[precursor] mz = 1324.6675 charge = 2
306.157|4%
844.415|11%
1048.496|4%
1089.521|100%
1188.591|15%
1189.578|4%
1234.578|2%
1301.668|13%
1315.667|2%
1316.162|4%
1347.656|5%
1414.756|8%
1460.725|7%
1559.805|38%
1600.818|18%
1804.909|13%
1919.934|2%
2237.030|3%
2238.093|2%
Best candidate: VKLAGMEDGFGEILVPTEEVVEMR [highly likely, 90%]
Molecular formula: C116H190N28O38S2
Calculated monoisotopic mass: 2647.3237 Da
Mass error: -1.2 ppm
Intensity explained: 98%
Bonds covered: 9 of 23
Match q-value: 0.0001
From protein: Transcription termination/antitermination protein NusG (nusG, Q88QP6)
Observed mass: 2647.320 Da
Explained peaks: 306.157 [y2]; 844.415 [b8]; 1048.496 [b10]; 1089.521 [y9]; 1188.591 [y10]; 1234.578 [b12]; 1301.668 [y11]; 1315.667 [parent-H2O++]; 1316.162 [parent-NH3++]; 1347.656 [b13]; 1414.756 [y12]; 1460.725 [b14]; 1559.805 [b15]; 1600.818 [y14]; 1804.909 [y16]; 1919.934 [y17]; 2237.030 [y20]

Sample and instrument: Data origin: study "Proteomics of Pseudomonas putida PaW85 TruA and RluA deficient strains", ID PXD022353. Origin (species): Pseudomonas putida KT2440. Conditions of this sample: strain: PaW85 (KT2440 isogenic); material: whole cells; genotype: truA deletion; medium: M9 glucose + casamino acids; time: mid-log phase. Enzyme: trypsin. The instrument was LTQ Orbitrap XL.